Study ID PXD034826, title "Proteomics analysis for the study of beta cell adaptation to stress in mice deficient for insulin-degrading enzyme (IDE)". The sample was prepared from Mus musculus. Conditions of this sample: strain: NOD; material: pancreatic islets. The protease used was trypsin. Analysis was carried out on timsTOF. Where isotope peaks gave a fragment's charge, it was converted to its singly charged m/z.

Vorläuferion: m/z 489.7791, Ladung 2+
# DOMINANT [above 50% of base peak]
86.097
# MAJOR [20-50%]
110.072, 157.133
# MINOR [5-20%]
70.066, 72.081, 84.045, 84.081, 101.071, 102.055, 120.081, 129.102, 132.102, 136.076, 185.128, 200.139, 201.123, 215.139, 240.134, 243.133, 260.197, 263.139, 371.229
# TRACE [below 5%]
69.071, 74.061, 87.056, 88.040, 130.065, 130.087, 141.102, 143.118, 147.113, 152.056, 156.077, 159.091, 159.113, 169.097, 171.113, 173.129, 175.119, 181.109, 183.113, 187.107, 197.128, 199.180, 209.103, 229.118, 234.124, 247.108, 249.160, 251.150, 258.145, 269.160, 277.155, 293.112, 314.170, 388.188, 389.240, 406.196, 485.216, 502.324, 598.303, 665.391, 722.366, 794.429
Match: ALEYIEKL
ID confidence: probable, 85%
Modified residues: none
Molecular formula: C46H75N9O14
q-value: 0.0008
Protein match: Secretogranin-2 (Scg2, Q03517)
Taxon: Mus musculus
Peptide ends: one end was not made by the enzyme
Residues the ladder does not order: A1-L2
Fragment matches: 84.045 = Imm-E-H2O, 84.081 = Imm-K-NH3, 86.097 = Imm-L/I, 102.055 = Imm-E, 132.102 = y1, 136.076 = Imm-Y, 157.133 = a2, 185.128 = b2, 215.139 = internal LE-CO, 240.134 = internal EK-H2O, 243.133 = internal LE, 249.160 = internal YI-CO, 258.145 = internal EK, 260.197 = y2, 277.155 = internal YI, 293.112 = internal EY, 314.170 = b3, 371.229 = y3-H2O, 388.188 = internal LEY-H2O, 389.240 = y3, 406.196 = internal LEY, 502.324 = y4, 665.391 = y5, 794.429 = y6